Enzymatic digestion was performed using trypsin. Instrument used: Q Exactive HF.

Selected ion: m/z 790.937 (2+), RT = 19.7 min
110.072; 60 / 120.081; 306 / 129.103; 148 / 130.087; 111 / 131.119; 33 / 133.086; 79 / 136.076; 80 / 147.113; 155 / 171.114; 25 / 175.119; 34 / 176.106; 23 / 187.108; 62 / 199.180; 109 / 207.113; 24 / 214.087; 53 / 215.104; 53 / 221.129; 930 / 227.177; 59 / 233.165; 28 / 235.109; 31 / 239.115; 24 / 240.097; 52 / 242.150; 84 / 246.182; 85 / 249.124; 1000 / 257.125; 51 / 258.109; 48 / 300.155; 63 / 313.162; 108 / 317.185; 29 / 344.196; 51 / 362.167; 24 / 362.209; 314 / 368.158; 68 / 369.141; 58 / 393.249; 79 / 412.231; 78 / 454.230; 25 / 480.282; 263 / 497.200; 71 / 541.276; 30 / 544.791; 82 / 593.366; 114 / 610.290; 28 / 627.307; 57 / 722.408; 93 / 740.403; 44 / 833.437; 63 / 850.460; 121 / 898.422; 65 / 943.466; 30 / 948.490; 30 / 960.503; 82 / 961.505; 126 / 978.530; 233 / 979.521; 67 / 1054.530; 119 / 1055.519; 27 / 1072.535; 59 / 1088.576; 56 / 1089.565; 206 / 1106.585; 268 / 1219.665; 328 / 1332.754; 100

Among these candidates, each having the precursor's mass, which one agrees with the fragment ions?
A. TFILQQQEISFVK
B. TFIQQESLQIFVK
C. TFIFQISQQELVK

A
Totals of matched b and y ions: 13 for A, 8 for B and 7 for C.

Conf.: near certain
Annotated peaks:
y1	147.113
y2	246.182
y3	393.249
y4	480.282
y5	593.366
y6	722.408
y7	850.460
y8	978.530
y9	1106.585
y10	1219.665
y11	1332.754
b2	249.124
b3	362.209
y1-H2O	129.103
y1-NH3	130.087
y7-NH3	833.437
y8-H2O	960.503
y8-NH3	961.505
y9-H2O	1088.576
y9-NH3	1089.565
y9-H2O^2+	544.791
b3-H2O	344.196
a2	221.129
int IL-CO	199.180
int SF-CO	207.113
int IL	227.177
int SF	235.109
int QE-H2O	240.097
int LQ	242.150
int QQ	257.125
int QE	258.109
immonium F	120.081